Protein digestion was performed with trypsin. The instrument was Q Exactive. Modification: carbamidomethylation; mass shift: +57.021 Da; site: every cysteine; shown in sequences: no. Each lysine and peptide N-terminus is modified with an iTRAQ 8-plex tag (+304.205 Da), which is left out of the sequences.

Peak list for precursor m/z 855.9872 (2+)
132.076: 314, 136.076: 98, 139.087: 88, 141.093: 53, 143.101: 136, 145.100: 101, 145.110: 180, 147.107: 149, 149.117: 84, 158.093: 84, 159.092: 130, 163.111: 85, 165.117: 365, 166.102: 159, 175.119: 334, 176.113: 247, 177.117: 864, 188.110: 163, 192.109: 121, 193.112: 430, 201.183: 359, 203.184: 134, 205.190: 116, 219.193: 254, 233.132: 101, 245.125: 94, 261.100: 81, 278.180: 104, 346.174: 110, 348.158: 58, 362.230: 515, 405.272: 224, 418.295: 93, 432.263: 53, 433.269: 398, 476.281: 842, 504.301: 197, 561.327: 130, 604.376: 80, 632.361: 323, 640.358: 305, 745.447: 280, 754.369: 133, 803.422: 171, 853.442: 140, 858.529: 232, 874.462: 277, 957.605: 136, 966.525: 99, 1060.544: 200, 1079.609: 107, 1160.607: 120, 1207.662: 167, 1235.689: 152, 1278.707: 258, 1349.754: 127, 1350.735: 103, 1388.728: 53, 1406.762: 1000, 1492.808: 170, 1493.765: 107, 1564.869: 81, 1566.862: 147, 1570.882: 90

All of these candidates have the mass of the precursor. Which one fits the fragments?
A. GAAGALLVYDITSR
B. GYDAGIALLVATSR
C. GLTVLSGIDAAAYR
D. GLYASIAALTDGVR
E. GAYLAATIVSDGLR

Candidate A.

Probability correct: 99%
Annotated peaks: imm. Y 136.076; y1-NH3 158.093; y1 175.119; y2-NH3 245.125; y3-NH3 346.174; b1 362.230; a2 405.272; b2 433.269; y4 476.281; b3 504.301; b4 561.327; b5 632.361; b6 745.447; y6 754.369; y7 853.442; b7 858.529; b8 957.605; y8 966.525; y9 1079.609; y11 1207.662; b10 1235.689; y12 1278.707; y13 1349.754